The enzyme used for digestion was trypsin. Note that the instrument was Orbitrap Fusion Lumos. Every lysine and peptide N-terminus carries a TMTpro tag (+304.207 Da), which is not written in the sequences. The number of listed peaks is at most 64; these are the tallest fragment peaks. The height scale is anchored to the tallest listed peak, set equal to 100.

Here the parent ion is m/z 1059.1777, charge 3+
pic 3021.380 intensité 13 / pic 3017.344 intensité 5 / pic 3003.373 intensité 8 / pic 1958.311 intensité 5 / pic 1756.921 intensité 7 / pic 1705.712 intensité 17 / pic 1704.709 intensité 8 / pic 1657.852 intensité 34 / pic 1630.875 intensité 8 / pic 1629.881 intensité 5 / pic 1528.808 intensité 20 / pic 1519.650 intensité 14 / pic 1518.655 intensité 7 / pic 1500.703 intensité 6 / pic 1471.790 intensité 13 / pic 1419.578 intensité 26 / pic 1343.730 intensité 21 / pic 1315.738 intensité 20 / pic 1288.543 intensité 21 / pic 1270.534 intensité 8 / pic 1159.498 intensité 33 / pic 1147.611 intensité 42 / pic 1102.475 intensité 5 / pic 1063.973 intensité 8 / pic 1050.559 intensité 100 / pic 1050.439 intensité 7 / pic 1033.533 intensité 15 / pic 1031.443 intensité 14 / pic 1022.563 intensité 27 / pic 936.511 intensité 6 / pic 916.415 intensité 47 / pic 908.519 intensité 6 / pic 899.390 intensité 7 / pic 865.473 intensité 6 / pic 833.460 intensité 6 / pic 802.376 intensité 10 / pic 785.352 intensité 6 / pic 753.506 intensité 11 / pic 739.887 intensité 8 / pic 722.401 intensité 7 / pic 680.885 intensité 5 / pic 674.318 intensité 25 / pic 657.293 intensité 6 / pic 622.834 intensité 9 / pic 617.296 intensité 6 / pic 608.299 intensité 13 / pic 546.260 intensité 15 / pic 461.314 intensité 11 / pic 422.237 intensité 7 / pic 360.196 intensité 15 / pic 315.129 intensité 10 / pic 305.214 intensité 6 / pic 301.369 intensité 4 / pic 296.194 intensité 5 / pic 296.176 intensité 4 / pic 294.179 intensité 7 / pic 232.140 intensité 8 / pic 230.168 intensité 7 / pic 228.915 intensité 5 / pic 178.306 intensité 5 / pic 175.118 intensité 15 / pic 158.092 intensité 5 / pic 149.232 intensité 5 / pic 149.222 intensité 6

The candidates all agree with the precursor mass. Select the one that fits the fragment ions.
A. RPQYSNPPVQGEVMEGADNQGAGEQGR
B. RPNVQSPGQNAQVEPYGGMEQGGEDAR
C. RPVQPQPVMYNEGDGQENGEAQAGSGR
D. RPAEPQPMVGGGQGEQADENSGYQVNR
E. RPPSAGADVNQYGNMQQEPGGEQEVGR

(A)

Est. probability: 99%
Ion assignments:
b6 1050.559
y9 916.415
b7 1147.611
b12 1657.852
y12 1159.498
a6 1022.563
y14 1419.578
y7 674.318
b9 1343.730
y13 1288.543
a9 1315.738
b11 1528.808
y3 360.196
y5 546.260
b6-NH3 1033.533
y1 175.118
y10 1031.443
b10 1471.790
int PPVQGE 608.299
b1 461.314
int QGE 315.129
y8 802.376
b8++ 622.834
y2 232.140
y17 1704.709
y13-H2O 1270.534
int PPVQ 422.237
y9-NH3 899.390
b13 1756.921
y15 1518.655
int PPV 294.179
intact tag 305.214
b5 936.511
y7-NH3 657.293
y8-NH3 785.352
a5 908.519
y6 617.296
y11 1102.475
y1-NH3 158.092